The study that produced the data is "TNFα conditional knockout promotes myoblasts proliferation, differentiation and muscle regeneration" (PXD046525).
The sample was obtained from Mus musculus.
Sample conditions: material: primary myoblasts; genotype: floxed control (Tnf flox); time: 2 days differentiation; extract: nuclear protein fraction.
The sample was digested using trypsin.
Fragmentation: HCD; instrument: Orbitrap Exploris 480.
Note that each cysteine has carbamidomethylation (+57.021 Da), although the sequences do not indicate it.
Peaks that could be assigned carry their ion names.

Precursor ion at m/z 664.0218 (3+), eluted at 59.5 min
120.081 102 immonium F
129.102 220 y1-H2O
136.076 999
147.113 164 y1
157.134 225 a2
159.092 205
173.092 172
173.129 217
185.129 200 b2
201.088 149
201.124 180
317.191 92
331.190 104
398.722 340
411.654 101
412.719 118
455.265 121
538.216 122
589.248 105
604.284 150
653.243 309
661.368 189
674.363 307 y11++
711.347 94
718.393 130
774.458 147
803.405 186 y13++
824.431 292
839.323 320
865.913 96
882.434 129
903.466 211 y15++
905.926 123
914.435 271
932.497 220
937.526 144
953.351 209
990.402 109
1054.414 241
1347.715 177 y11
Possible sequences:
#1 LASIEEPSEIKEQLFEK, probability 0.90
Modifications: none; Formula: C89H144N20O31; Share of listed intensity explained: 22%; Bond coverage: 4 of 16; From protein: Sacsin (Sacs, Q9JLC8); Location: 3506-3522; Precursor neutral mass: 1989.044 Da; Order taken from the database: L1-A2, S3-I4, P7-E16